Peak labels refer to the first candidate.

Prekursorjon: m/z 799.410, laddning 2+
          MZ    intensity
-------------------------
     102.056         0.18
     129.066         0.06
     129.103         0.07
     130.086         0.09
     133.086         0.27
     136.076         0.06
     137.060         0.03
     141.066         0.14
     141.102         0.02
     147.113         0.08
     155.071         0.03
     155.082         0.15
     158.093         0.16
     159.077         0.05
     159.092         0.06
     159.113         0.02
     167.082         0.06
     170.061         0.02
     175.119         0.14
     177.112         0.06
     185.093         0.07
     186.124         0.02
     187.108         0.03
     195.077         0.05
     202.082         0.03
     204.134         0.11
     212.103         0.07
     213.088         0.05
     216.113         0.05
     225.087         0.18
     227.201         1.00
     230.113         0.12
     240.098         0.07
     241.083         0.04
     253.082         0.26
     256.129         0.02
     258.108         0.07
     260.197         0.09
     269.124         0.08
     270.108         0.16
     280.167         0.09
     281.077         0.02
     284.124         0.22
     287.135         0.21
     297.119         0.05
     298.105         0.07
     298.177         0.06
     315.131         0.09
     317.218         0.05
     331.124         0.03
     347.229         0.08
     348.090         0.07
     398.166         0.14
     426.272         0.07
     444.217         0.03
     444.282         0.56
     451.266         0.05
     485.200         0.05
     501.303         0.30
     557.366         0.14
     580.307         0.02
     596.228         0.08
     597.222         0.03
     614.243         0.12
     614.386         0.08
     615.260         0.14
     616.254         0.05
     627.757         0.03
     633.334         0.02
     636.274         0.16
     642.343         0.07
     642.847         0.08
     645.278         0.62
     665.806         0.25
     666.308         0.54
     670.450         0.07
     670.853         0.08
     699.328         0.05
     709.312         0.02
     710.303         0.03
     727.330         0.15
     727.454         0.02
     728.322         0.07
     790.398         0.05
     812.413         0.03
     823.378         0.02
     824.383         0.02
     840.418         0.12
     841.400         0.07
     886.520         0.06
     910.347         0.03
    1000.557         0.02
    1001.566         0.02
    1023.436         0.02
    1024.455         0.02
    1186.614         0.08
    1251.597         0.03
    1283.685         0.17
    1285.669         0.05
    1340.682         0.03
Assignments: 147.113: y1, 260.197: y2, 347.229: y3, 444.282: y4, 557.366: y5, 670.450: y6, 886.520: y8, 1000.557: y9, 1283.685: y12, 642.343: y12(2+), 315.131: b2, 1251.597: b11, 129.103: y1-18, 130.086: y1-17, 426.272: y4-18, 633.334: y12-18(2+), 297.119: b2-18, 298.105: b2-17, 910.347: b8-18, 1023.436: b9-18, 287.135: a2, 790.398: prec-18(2+), 280.167: int. LPS-18, 284.124: int. PGE, 298.177: int. LPS, 331.124: int. ENS, 398.166: int. PGEN, 485.200: int. PGENS, 614.243: int. PGENSE, 102.056: Imm-E, 642.847: y12(2+) isotope, 1001.566: y9 isotope
Interpretation: QE(cam)PGENSEILPSLK (35%); (cam)-QEPGENSEILPSLK (35%)
Precursor neutral mass: 1596.805 Da

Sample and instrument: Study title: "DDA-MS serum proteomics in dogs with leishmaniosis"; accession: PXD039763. Sample organism: Canis lupus familiaris. The sample: material: serum; extract: SCX elution 100 mM NH4HCO3. Proteins were proteolysed with trypsin. Tandem mass spectra were obtained on Q Exactive.